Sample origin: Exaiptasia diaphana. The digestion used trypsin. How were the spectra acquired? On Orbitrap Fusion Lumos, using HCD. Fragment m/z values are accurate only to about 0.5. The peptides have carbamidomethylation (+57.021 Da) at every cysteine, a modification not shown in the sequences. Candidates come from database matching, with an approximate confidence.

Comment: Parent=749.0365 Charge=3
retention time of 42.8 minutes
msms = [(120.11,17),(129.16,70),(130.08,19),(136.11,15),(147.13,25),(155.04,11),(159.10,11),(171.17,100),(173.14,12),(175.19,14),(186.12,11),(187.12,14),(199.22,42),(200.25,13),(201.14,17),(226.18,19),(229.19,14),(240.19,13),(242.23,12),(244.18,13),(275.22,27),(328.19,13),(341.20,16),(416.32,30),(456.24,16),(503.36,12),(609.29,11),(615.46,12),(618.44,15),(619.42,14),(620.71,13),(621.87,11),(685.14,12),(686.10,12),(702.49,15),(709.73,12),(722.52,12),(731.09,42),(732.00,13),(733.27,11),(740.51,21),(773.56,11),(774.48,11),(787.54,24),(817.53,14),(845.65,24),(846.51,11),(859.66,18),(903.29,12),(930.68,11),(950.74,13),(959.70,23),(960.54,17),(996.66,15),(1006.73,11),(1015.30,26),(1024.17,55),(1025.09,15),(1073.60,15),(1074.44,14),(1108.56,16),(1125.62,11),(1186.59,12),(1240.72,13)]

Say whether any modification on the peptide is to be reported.
The answer is no.

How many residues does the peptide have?
Length: 20 residues.

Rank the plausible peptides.
#1 VVENDDLGYDEHSAEALIKK [0.99]

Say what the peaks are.
171.17,a2
129.16,y1-H2O
1024.17,y18++
199.22,b2
731.09,y13++
275.22,y2
147.13,y1
787.54,y14++
959.70,y17++
859.66,y8
1073.60,y19++
996.66,y9
702.49,y12++
136.11,immonium Y
1240.72,y11
328.19,b3
1125.62,y10

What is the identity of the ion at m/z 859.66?
Assignment for m/z 859.66: y8, i.e. the last 8 residues (SAEALIKK), charge 1+.

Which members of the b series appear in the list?
b2 and b3.

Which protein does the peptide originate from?
Spectrin beta chain (A0A913X4F3), residues 804 to 823; it is shared, with other genes numbering 1.